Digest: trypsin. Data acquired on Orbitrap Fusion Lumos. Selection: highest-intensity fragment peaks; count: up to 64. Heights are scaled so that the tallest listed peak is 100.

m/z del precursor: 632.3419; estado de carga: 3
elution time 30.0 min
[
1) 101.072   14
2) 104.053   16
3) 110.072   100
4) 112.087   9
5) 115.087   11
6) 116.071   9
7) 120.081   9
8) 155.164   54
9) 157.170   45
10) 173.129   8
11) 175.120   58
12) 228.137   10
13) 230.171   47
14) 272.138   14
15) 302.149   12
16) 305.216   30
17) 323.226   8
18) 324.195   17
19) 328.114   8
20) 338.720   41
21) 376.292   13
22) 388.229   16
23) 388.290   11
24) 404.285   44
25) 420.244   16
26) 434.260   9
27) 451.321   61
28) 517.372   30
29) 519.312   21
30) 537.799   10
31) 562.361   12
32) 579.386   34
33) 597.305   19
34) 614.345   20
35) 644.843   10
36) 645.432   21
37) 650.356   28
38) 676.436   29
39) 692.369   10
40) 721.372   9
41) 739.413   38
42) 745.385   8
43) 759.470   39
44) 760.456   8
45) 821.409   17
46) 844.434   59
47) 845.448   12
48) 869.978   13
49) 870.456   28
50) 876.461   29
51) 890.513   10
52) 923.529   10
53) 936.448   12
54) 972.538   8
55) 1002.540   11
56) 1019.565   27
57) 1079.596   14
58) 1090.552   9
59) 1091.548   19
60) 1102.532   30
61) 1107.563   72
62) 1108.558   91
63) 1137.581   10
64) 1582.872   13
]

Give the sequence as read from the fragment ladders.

For the precursor at m/z 632.3419 in charge state 3+, the neutral mass is 1894.004 Da.

y series, C-terminal end first, starting from the mass of water plus a proton (19.018):
y1 451.321: +432.303 = K(+304.21)
y2 579.386: +128.065 = Q
y3 739.413: +160.027 = C(+57.02)
y4 876.461: +137.048 = H
MH+ exceeds the last y ion by 1018.55, corresponding to a gap, not read here

b series, read from the N-terminus, beginning at a proton (1.007):
b1 404.285: +403.278 = V with the terminal +304.21
b2 517.372: +113.087 = L/I
b3 645.432: +128.060 = Q
b4 759.470: +114.038 = N
b5 890.513: +131.043 = M
b6 1019.565: +129.052 = E

So the match is [TMTpro]-VLQNMEHC[Carbamidomethyl]QK[TMTpro], and its mass works out to 1894.005 Da. Telling L from I takes more than these masses.

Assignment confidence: fairly confident
Matched peaks: 101.072 -> immonium Q | 104.053 -> immonium M | 110.072 -> immonium H | 305.216 -> whole tag | 376.292 -> a1 | 404.285 -> b1 | 451.321 -> y1 | 517.372 -> b2 | 562.361 -> y2-NH3 | 579.386 -> y2 | 645.432 -> b3 | 739.413 -> y3 | 759.470 -> b4 | 876.461 -> y4 | 890.513 -> b5 | 1002.540 -> b6-NH3 | 1019.565 -> b6